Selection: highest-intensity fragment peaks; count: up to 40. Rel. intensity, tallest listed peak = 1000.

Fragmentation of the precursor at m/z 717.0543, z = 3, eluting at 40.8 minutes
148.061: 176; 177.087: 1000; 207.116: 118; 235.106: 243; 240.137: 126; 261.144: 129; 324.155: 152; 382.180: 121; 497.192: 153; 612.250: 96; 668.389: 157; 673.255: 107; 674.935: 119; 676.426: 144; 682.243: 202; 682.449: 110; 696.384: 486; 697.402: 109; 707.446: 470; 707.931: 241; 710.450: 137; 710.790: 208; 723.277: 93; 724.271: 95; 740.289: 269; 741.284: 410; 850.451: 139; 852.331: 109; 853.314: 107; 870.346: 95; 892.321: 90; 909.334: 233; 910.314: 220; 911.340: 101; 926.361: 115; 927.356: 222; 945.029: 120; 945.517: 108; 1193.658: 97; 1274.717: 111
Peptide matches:
1. QVRSPGAPGPLTLKEVEELE, probability 90%
Modified residues: none; Error: -0.7 ppm; Bond coverage: 5 of 19; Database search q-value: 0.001; Organism: Homo sapiens; Measured neutral mass: 2148.141 Da; Order not fixed by the main ion series: Q1-A7, P8-G9, P10-L13, K14-E18
Peaks accounted for:
- y1, 148.06
- y2, 261.14
- b7, 696.38
- b9, 850.45
- b13, 1274.72

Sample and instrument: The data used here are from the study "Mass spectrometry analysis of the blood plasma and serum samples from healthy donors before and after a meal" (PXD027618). The origin of the sample is Homo sapiens. These peptides were analyzed without prior protease digestion. MS used: Q Exactive HF.